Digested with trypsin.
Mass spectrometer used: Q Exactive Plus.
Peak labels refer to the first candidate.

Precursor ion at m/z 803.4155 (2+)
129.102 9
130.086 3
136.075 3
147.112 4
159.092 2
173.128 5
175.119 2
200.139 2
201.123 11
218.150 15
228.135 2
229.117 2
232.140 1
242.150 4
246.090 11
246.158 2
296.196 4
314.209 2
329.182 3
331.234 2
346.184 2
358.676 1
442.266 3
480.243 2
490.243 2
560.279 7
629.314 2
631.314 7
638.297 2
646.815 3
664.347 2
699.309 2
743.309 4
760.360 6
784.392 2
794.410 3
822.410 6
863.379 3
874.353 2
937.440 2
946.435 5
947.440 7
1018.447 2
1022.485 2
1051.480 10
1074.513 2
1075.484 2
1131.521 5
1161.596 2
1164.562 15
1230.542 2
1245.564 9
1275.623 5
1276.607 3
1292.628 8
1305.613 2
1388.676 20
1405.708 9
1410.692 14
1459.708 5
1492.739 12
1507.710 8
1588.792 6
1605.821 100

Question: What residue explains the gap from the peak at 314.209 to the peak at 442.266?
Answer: The two peaks differ by 128.057; this matches glutamine (Q), residue mass 128.059.

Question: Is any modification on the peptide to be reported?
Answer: None.

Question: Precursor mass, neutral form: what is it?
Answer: 1604.816 Da, found by subtracting 1.00728 from the m/z and multiplying the difference by 2.

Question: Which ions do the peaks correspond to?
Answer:
* 147.112 = y(1) +K
* 218.150 = y(2) +A
* 480.243 = y(4) +FD
* 822.410 = y(7) +GRE
* 937.440 = y(8) +D
* 1051.480 = y(9) +N
* 1164.562 = y(10) +L
* 1292.628 = y(11) +Q
* 646.815 = y(11)++
* 1405.708 = y(12) +I
* 1492.739 = y(13) +S
* 201.123 = b(2) +IS
* 314.209 = b(3) +I
* 442.266 = b(4) +Q
* 1388.676 = b(12)
* 1459.708 = b(13) +A
* 129.102 = y(1)-H2O
* 130.086 = y(1)-NH3
* 200.139 = y(2)-H2O
* 638.297 = y(11)-NH3++
* 296.196 = b(3)-H2O
* 173.128 = a(2)
* 794.410 = precursor-H2O++
* 1605.821 = precursor
* 329.182 = internal SIQ
* 490.243 = internal GREF

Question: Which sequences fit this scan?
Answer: ISIQLNDGREFDAK (confidence 0.99)

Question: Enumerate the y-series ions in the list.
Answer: y1, y2, y4, y7, y8, y9, y10, y11, y12 and y13.

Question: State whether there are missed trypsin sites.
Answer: 1, after R9.

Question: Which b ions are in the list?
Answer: b2, b3, b4, b12 and b13.

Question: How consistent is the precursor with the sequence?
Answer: Using the theoretical m/z of 803.4152, one obtains an error of +0.4 ppm.